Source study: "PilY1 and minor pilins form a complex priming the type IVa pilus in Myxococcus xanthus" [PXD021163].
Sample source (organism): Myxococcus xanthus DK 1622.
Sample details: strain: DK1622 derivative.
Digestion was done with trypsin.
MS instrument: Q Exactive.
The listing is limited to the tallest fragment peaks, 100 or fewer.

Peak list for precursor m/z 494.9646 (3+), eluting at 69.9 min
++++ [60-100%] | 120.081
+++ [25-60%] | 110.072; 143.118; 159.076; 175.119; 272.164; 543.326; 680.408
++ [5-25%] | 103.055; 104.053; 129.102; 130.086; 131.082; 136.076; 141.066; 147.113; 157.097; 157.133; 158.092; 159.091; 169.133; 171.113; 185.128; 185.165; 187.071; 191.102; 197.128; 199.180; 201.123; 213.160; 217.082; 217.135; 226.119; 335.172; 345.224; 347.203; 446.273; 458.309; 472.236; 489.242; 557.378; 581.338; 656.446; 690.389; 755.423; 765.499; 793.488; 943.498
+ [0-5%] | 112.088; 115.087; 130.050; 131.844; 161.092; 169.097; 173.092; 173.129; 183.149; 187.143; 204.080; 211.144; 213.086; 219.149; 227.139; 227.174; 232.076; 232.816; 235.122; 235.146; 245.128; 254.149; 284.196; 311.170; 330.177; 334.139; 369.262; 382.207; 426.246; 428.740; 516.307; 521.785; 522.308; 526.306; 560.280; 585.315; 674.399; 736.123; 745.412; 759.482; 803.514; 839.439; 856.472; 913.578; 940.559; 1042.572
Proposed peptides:
- VLRPDVLFPVATR | 0.99
Mods: none; Backbone bonds with an ion: 9 of 12; From protein: Metallo-beta-lactamase family protein (MXAN_2354, Q1D9U9); Taxon: Myxococcus xanthus; Measured neutral mass: 1481.872 Da; Residues the ladder does not order: V1-L2, P4-D5, A11-T12
Explained peaks: R-NH3 immonium at 112.088, F immonium at 120.081, int VA-CO at 143.118, y1-NH3+ at 158.092, int PV-CO at 169.133, int VA at 171.113, int AT at 173.092, y1+ at 175.119, a2+ at 185.165, int PV at 197.128, int PD at 213.086, b2+ at 213.160, int FP-CO at 217.135, int FP at 245.128, y5++ at 272.164, y3-NH3+ at 330.177, y3+ at 347.203, b3+ at 369.262, y4+ at 446.273, y5+ at 543.326, b5+ at 581.338, b6+ at 680.408, y6+ at 690.389, a7+ at 765.499, b7+ at 793.488, b8+ at 940.559